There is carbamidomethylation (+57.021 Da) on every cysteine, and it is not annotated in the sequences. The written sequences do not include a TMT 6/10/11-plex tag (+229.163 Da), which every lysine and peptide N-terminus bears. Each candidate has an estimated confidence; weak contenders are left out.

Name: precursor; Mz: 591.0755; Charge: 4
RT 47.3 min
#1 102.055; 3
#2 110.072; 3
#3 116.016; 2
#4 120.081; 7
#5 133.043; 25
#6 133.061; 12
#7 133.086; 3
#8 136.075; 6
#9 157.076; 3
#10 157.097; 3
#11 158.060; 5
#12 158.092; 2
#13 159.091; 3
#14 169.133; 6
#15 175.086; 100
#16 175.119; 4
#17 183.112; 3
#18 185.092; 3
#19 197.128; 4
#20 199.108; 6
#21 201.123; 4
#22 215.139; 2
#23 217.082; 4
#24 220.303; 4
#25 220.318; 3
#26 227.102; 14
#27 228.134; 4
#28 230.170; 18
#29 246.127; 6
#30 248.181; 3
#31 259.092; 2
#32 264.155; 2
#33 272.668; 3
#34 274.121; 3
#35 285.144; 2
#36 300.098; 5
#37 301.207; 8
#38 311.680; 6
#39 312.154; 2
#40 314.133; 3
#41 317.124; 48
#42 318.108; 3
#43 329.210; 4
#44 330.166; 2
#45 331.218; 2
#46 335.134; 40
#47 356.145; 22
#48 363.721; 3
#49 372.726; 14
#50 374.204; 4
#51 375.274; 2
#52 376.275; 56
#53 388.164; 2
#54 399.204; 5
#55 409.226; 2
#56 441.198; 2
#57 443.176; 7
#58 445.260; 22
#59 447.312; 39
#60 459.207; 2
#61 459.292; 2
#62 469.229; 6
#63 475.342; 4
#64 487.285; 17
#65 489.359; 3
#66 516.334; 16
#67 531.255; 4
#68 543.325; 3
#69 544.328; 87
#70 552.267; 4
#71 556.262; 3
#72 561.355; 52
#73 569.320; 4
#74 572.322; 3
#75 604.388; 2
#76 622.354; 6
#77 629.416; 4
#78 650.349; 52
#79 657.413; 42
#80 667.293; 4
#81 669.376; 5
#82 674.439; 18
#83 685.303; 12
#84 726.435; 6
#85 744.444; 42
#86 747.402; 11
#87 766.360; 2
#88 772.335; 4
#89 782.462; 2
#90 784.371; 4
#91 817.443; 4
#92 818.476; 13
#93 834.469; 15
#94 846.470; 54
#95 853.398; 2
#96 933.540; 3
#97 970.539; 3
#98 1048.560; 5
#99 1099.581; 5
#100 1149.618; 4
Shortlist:
* TNVISPEELTDVCLNAK - firm
Modified residues: only the fixed ones
Molecular formula: C96[13C]8H175N23[15N]2O34S
Calculated monoisotopic mass: 2360.2663 Da
Error: +2.8 ppm
Matched intensity: 48%
Cleavages seen: 15 of 16
Measured neutral mass: 2360.273 Da
Residues whose order the peaks leave open: P6-E7
Marked peaks: 376.275 y1, 447.312 y2, 561.355 y3, 674.439 y4, 834.469 y5, 933.540 y6, 1048.560 y7, 1149.618 y8, 331.218 b1, 445.260 b2, 544.328 b3, 657.413 b4, 744.444 b5, 970.539 b7, 1099.581 b8, 272.668 y3-NH3++, 329.210 y4-NH3++, 817.443 y5-NH3, 409.226 y5-NH3++, 726.435 b5-H2O, 516.334 a3, 629.416 a4, 312.154 internal-LTD-H2O, 314.133 internal-SPE, 330.166 internal-LTD, 356.145 internal-PEE, 388.164 internal-CLN, 443.176 internal-SPEE, 459.207 internal-ELTD, 469.229 internal-PEEL, 685.303 internal-PEELTD, 102.055 E immonium, 133.043 C(cam) immonium, 230.170 whole tag

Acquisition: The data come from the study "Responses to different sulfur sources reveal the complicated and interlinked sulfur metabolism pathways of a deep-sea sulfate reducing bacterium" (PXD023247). In terms of species, the sample is from Oceanidesulfovibrio marinus. Sample details: run type: fraction series; strain: CS1; material: cells. The digestion used trypsin. The measurements used Q Exactive Plus as the mass spectrometer and HCD for fragmentation.